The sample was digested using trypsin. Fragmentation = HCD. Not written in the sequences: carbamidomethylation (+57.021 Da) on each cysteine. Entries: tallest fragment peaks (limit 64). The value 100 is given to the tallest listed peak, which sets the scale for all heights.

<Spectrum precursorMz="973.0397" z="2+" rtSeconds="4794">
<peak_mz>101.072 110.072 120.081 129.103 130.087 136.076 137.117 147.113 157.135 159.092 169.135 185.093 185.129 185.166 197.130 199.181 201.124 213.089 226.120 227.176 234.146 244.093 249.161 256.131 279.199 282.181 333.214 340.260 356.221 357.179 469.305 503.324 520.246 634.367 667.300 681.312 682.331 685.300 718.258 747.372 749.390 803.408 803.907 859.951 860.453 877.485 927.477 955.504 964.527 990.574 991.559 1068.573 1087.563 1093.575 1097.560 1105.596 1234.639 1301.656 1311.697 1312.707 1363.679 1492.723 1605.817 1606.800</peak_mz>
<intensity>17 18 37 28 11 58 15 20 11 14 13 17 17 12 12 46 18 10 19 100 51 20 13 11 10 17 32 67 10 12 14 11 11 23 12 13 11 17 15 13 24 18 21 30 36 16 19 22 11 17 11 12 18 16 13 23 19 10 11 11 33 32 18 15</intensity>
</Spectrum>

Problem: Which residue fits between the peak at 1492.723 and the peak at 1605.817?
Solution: A residue mass of 113.084, that of leucine or isoleucine (L/I), matches the observed gap of 113.094.

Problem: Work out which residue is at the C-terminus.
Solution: Lysine (K).

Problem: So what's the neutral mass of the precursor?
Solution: Result 1944.065 Da; calc: (m/z − 1.00728) × 2.

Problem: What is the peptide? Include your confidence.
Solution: LLLLEEEDLKDMGIVSK [99%]

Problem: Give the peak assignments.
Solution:
129.103 y(1)-H2O
130.087 y(1)-NH3
147.113 y(1)
199.181 a(2)
227.176 b(2)
234.146 y(2)
333.214 y(3)
340.260 b(3)
356.221 internal LLE
469.305 internal LLLE
503.324 y(5)
634.367 y(6)
749.390 y(7)
803.408 y(14)²⁺
803.907 y(14)²⁺+i
859.951 y(15)²⁺
860.453 y(8)-NH3
877.485 y(8)
955.504 b(8)
964.527 prec-NH3²⁺
990.574 y(9)
1105.596 y(10)
1234.639 y(11)
1311.697 b(11)
1312.707 b(11)+i
1363.679 y(12)
1492.723 y(13)
1605.817 y(14)

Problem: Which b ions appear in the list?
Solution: b2, b3, b8 and b11.

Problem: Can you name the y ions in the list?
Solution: y1, y2, y3, y5, y6, y7, y8, y9, y10, y11, y12, y13, y14 and y15.

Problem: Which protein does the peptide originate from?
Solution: Mitogen-activated protein kinase kinase kinase 20 (MAP3K20, Q9NYL2), residues 378 to 394.

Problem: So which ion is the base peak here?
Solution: That's b(2) at m/z 227.176, in other words the first 2 residues (LL), charge 1+.